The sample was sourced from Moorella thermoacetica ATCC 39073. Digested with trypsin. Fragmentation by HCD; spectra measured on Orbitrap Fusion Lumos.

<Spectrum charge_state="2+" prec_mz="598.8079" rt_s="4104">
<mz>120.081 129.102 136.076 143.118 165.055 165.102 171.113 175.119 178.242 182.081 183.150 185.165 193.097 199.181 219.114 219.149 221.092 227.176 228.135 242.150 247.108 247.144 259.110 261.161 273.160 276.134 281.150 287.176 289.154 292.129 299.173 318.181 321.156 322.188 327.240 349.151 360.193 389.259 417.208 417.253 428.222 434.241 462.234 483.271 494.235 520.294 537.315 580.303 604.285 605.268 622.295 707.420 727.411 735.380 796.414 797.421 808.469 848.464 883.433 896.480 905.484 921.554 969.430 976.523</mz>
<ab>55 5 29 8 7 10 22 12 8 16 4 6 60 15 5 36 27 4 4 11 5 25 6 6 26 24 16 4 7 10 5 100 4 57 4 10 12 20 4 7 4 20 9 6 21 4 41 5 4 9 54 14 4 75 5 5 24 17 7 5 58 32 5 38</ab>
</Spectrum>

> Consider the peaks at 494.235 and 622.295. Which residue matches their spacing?
Measured gap 128.060 versus residue mass 128.059: a match to glutamine (Q).

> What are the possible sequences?
GYAGLIQGDFR, secure

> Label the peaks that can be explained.
y1 = 175.119 | y2 = 322.188 | y4 = 494.235 | y5 = 622.295 | y6 = 735.380 | y7 = 848.464 | y8 = 905.484 | y9 = 976.523 | b2 = 221.092 | b3 = 292.129 | b4 = 349.151 | b5 = 462.234 | y5-H2O = 604.285 | y5-NH3 = 605.268 | a2 = 193.097 | a4 = 321.156 | a5 = 434.241 | internal GL-CO = 143.118 | internal GL = 171.113 | internal LI-CO = 199.181 | internal LI = 227.176 | internal IQ = 242.150 | internal IQG = 299.173 | imm F = 120.081 | imm Y = 136.076
Looks chimeric with: FQLTGIPPAPR [z=2] - b2 = 276.134 | y5 = 537.315 | y7 = 707.420 | y8 = 808.469 | y9 = 921.554